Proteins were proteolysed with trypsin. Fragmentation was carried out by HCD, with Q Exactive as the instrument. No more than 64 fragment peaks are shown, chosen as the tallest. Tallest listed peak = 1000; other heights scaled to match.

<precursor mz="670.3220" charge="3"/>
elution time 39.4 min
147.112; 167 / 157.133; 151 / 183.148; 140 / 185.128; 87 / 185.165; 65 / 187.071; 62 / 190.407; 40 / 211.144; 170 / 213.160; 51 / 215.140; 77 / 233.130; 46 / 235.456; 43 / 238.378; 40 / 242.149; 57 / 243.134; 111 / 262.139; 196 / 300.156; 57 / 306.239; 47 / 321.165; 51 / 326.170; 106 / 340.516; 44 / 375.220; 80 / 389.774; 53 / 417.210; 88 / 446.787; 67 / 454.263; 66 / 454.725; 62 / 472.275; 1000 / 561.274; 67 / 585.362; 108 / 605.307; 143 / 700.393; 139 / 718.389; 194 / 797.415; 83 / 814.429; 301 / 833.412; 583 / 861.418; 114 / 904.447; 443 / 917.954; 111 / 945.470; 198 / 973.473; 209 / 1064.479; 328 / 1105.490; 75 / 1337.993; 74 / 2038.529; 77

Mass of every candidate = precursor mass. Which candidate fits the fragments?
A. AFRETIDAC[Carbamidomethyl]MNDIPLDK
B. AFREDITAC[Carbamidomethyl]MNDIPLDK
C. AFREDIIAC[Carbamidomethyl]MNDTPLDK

AFRETIDAC[Carbamidomethyl]MNDIPLDK, labeled A. How many b and y ions match? 15 for A, 13 for B and 4 for C.

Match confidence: firm
Explained peaks:
472.275,y4
833.412,b7
904.447,b8
1064.479,b9
814.429,y7
945.470,y8
262.139,y2
718.389,b6
211.144,int. IP
147.112,y1
605.307,b5
183.148,int. IP-CO
700.393,y6
585.362,y5
326.170,int. DIP
417.210,b7 2+
797.415,y7-NH3
375.220,b3
215.140,int. TI
1105.490,y9
454.263,y4-H2O
187.071,int. DA
300.156,int. IDA